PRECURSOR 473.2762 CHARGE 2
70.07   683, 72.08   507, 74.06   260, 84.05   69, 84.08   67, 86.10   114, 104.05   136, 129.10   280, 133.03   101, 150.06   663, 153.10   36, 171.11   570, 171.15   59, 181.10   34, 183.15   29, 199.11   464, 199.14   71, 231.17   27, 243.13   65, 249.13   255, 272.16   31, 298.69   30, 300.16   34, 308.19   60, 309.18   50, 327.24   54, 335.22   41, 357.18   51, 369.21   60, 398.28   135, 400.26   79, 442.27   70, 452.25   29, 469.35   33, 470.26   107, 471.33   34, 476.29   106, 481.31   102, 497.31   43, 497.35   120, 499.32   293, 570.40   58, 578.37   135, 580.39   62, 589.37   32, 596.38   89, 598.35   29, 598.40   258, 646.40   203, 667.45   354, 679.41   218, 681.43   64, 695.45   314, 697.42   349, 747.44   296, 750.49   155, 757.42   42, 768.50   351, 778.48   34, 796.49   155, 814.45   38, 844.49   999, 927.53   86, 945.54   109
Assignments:
150.06: y1
249.13: y2
476.29: y4
589.37: y5
646.40: y6
747.44: y7
844.49: y8
199.11: b2
300.16: b3
357.18: b4
470.26: b5
598.35: b6
697.42: b7
796.49: b8
181.10: b2-H2O
452.25: b5-H2O
679.41: b7-H2O
778.48: b8-H2O
74.06: a1
171.11: a2
272.16: a3
442.27: a5
768.50: a8
945.54: p
171.15: VV-CO internal
199.14: VV internal
327.24: KVV internal
369.21: PTGI internal
398.28: GIKV internal
400.26: TGIK internal
497.31: PTGIK internal
596.38: PTGIKV internal
70.07: immonium P
72.08: immonium V
84.08: immonium K-NH3
86.10: immonium L/I
104.05: immonium M
Proposed peptide: TPTGIKVVM
Reliability: near certain
Mods: none
Molecular formula: C42H76N10O12S
Calculated mass: 944.5365 Da
Bonds covered: 8 of 8
Protein match: Trafficking protein particle complex subunit 1 (TRAPPC1, Q9Y5R8)
Location: 76-84
Protein's organism: Homo sapiens
Stretches of unproven order: none

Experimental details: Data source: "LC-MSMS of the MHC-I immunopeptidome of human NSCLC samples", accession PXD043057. The material is from Homo sapiens. The sample: material: lung tumor tissue; clinical group: non-small cell lung carcinoma; extract: MHC class I immunoprecipitation (W6/32), eluted peptides. The samples were not digested with a protease. Instrument for these spectra: orbitrap.